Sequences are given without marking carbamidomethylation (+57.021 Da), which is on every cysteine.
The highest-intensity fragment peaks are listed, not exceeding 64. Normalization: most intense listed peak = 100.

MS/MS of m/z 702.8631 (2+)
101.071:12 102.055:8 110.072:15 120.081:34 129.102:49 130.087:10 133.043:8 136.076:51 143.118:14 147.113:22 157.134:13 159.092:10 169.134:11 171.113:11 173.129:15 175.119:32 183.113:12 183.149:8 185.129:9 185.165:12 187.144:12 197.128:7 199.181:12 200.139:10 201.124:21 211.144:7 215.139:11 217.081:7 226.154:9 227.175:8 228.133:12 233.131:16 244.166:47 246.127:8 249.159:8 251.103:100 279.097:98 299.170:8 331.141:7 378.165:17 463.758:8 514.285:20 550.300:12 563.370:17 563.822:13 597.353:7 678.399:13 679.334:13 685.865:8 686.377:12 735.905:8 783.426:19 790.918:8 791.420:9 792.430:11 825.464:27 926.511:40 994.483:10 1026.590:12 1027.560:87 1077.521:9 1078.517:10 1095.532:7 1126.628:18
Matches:
1) DYVTTFDFLKR | 99%
Molecular formula: C66H97N15O19
Calculated monoisotopic mass: 1403.7085 Da
Mass error: +2.2 ppm
Share of listed intensity explained: 53%
Cleavages seen: 7 of 10
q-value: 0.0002
Residues the ladder does not order: D1-Y2, F8-K10
Annotated peaks: 120.081 [immonium F] | 136.076 [immonium Y] | 173.129 [internal-VT-CO] | 175.119 [y1+] | 183.113 [internal-VT-H2O] | 201.124 [internal-VT] | 251.103 [a2+] | 279.097 [b2+] | 378.165 [b3+] | 463.758 [y7++] | 514.285 [y8++] | 563.370 [y4+] | 563.822 [y9++] | 678.399 [y5+] | 825.464 [y6+] | 926.511 [y7+] | 1027.560 [y8+] | 1126.628 [y9+]

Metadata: Protease: trypsin.